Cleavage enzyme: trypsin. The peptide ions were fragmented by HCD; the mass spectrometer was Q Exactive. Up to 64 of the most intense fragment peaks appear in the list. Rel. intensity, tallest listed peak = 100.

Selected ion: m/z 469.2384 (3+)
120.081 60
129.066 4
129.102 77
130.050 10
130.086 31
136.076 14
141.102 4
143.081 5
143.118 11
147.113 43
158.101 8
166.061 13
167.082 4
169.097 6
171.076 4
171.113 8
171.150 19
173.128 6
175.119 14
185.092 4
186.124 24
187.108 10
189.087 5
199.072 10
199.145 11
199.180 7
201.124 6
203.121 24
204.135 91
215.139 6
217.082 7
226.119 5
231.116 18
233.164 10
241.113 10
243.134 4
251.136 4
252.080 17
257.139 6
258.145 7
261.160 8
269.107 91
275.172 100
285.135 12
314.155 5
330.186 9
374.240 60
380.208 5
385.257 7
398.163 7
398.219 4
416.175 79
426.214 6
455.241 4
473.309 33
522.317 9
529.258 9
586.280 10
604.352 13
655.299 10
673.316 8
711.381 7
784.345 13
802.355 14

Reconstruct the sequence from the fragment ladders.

Given a precursor m/z of 469.2384 and a charge of 3+, the neutral mass equals 1404.693 Da.

With water plus a proton (19.018) as the starting point, the y ladder from the C-terminus reads:
y1 147.113: +128.095 = K
y2 204.135: +57.022 = G
y3 275.172: +71.037 = A
y4 374.240: +99.068 = V
y5 473.309: +99.069 = V
y6 604.352: +131.043 = M
Last y ion to MH+: 801.35 = a gap (residues unknown)

With a proton (1.007) as the starting point, the b ladder from the N-terminus reads:
b2 269.107: +268.100 = a mass that would fit H + M
b3 416.175: +147.068 = F
b4 529.258: +113.083 = L/I
b5 586.280: +57.022 = G
b6 673.316: +87.036 = S
b7 802.355: +129.039 = E

These steps get as far as <gap 268.100>FLGSEMVVAGK, leaving the gaps open. L = Leu or Ile.

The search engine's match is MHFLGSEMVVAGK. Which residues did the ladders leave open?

- MH: calculated 268.099, observed 268.100
The whole peptide comes to 1404.689 Da, against 1404.693 measured.

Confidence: near certain, 99%
What each peak is:
| m/z | ion |
|---|---|
| 120.08 | imm. F |
| 129.07 | int(AG) |
| 129.10 | y1-H2O+ |
| 130.09 | y1-NH3+ |
| 143.12 | int(LG-CO) |
| 147.11 | y1+ |
| 171.11 | int(LG) |
| 171.15 | int(VV-CO) |
| 186.12 | y2-H2O+ |
| 187.11 | y2-NH3+ |
| 189.09 | int(SE-CO) |
| 199.07 | int(SE-H2O) |
| 199.15 | int(VV) |
| 203.12 | int(MV-CO) |
| 204.14 | y2+ |
| 217.08 | int(SE) |
| 231.12 | int(MV) |
| 233.16 | int(FL-CO) |
| 241.11 | a2+ |
| 257.14 | int(HF-CO) |
| 258.15 | y3-NH3+ |
| 261.16 | int(FL) |
| 269.11 | b2+ |
| 275.17 | y3+ |
| 285.14 | int(HF) |
| 330.19 | int(MVV) |
| 374.24 | y4+ |
| 398.16 | b3-H2O+ |
| 398.22 | int(HFL) |
| 416.18 | b3+ |
| 455.24 | int(HFLG) |
| 473.31 | y5+ |
| 529.26 | b4+ |
| 586.28 | b5+ |
| 604.35 | y6+ |
| 655.30 | b6-H2O+ |
| 673.32 | b6+ |
| 784.35 | b7-H2O+ |
| 802.36 | b7+ |